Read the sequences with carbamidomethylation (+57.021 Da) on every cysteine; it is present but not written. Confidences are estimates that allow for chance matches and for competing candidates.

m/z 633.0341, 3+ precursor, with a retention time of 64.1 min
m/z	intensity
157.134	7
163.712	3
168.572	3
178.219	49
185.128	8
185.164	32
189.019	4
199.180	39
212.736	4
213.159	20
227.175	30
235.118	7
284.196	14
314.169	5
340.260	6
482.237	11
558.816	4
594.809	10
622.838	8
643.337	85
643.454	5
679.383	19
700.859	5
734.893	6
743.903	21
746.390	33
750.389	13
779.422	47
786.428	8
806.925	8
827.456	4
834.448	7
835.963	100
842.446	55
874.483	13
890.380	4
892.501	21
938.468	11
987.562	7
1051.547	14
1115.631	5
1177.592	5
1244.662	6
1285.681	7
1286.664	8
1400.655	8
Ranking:
1) ILLAELEQLKGQGK[GG]SR - 98%
Modified residues: a diglycine remnant of ubiquitin on K14
Formula: C82H145N25O26
Precursor mass error: +0.6 ppm
Backbone bonds with an ion: 10 of 15
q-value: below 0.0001
Source protein: Vimentin (VIM, P08670)
Species: Homo sapiens
Precursor neutral mass: 1896.080 Da
Interpreted peaks: 157.134 internal LA-CO, 185.128 internal LA, 199.180 a_2, 227.175 b_2, 314.169 internal LAE, 340.260 b_3, 622.838 y_10++, 679.383 y_11++, 734.893 y_12-H2O++, 743.903 y_12++, 746.390 y_6, 779.422 y_13++, 827.456 y_14-NH3++, 835.963 y_14++, 874.483 y_7, 892.501 y_15++, 987.562 y_8, 1115.631 y_9, 1244.662 y_10

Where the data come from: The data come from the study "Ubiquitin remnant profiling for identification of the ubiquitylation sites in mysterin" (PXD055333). The sample was obtained from Homo sapiens. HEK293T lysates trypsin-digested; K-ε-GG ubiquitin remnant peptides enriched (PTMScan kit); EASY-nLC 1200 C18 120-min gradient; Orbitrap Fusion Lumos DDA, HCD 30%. Experimental condition: strain: HEK293T; material: cells; genotype: mysterin ATPase mutant (K2426A/K2775A) overexpression; extract: K-ε-GG ubiquitin remnant peptide enrichment. For digestion, trypsin was used. Mass spectrometer Orbitrap Fusion Lumos, fragmentation HCD.